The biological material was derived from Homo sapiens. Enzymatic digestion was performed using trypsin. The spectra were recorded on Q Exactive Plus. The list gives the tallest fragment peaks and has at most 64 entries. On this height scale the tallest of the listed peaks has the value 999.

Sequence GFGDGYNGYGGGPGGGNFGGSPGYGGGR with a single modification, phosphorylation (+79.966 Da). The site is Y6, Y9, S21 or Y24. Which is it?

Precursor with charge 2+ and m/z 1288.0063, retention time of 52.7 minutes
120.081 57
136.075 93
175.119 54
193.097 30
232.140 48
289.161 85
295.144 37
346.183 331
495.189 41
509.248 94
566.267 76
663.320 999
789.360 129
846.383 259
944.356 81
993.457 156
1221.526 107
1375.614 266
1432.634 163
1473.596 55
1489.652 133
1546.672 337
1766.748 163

The answer is S21, corresponding to GFGDGYNGYGGGPGGGNFGGS[+79.9663]PGYGGGR. ion(s): y5+ at 509.248, y6+ at 566.267 and y7+ at 663.320 | fits: S21 | does not fit: Y24. Ion evidence (y10+ at 944.356 and y16+ at 1473.596) fits S21, not Y9. There is a fit between y10+ at 944.356 and y16+ at 1473.596 and S21, and none between y10+ at 944.356 and y16+ at 1473.596 and Y6.

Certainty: 99%
Peaks accounted for:
m/z 120.081: Imm-F
m/z 136.075: Imm-Y
m/z 175.119: y1+
m/z 232.140: y2+
m/z 289.161: y3+
m/z 346.183: y4+
m/z 509.248: y5+
m/z 566.267: y6+
m/z 663.320: y7+
m/z 789.360: y9-H3PO4+
m/z 846.383: y10-H3PO4+
m/z 944.356: y10+
m/z 993.457: y11-H3PO4+
m/z 1375.614: y16-H3PO4+
m/z 1432.634: y17-H3PO4+
m/z 1473.596: y16+
m/z 1489.652: y18-H3PO4+
m/z 1546.672: y19-H3PO4+
m/z 1766.748: y21-H3PO4+